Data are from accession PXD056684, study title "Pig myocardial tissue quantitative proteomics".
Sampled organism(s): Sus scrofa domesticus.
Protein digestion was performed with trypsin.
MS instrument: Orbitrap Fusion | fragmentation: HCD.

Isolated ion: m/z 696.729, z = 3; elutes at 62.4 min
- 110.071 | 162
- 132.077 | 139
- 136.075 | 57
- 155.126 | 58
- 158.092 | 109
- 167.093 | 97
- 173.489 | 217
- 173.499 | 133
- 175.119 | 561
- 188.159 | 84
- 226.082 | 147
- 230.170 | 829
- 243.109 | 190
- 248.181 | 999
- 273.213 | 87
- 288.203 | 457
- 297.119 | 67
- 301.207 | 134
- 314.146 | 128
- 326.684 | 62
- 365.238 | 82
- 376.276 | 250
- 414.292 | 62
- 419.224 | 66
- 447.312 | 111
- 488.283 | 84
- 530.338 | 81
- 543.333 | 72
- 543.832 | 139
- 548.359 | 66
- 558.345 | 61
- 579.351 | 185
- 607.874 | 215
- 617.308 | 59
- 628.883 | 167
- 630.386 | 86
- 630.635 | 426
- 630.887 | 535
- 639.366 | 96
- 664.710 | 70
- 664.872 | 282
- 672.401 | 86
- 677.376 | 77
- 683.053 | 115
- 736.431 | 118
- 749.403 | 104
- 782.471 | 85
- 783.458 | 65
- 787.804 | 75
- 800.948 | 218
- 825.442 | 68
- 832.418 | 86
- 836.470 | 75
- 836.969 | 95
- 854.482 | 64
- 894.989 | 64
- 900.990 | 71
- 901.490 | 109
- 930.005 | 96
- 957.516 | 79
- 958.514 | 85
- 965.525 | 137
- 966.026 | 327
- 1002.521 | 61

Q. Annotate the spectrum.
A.
| m/z | ion |
|---|---|
| 158.092 | y1-NH3 |
| 175.119 | y1 |
| 230.170 | tag ion |
| 273.213 | a1 |
| 288.203 | y2 |
| 301.207 | b1 |
| 414.292 | b2 |
| 488.283 | y4 |
| 543.333 | b3 |
| 543.832 | b6++ |
| 579.351 | b7++ |
| 628.883 | b8++ |
| 672.401 | b9++ |
| 736.431 | b10++ |
| 800.948 | b11++ |
| 832.418 | y7 |
| 836.470 | b12++ |
| 836.969 | b12++ 13C |
| 900.990 | b13++ |
| 901.490 | b13++ 13C |
| 1002.521 | y9 |

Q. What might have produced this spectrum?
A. [TMT6plex]-AIEK[TMT6plex]GEAVSQEAELR
Estimated confidence: 0.99

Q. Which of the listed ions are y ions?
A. y1, y2, y4, y7 and y9.

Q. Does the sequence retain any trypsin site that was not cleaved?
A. 1 found, after K4.

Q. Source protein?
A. Filamin A interacting protein 1 (FILIP1, A0A287A8F1), residues 693 to 707 (shared; other genes: 11).

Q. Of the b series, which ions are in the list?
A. b1, b2, b3, b6, b7, b8, b9, b10, b11, b12 and b13.